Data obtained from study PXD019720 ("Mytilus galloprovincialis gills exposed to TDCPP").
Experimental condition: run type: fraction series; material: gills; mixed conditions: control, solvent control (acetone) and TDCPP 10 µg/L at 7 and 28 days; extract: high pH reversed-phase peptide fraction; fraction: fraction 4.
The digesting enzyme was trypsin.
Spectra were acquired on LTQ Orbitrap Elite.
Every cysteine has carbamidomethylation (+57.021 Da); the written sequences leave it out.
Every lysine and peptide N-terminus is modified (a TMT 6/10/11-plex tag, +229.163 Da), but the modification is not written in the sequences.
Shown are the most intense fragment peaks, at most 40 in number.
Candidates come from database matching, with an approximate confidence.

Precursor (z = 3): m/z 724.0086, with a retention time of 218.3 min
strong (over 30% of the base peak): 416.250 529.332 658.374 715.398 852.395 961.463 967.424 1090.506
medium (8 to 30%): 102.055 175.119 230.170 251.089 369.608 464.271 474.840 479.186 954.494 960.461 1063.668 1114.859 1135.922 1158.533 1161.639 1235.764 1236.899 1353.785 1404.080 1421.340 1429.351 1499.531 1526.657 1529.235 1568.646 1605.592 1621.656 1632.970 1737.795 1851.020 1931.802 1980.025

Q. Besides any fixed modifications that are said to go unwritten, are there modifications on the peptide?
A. Nope.

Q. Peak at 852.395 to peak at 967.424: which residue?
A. The gap is 115.029, which matches aspartate (D), residue mass 115.027.

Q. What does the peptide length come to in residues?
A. 15 residues in total.

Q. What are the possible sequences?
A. WLEGMDEIDSEFWQR
Est. probability: 0.99

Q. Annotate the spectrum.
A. 102.055 (imm(E)) | 175.119 (y1) | 230.170 (whole tag) | 416.250 (b1) | 529.332 (b2) | 658.374 (b3) | 715.398 (b4) | 852.395 (y6) | 961.463 (b6) | 967.424 (y7) | 1090.506 (b7)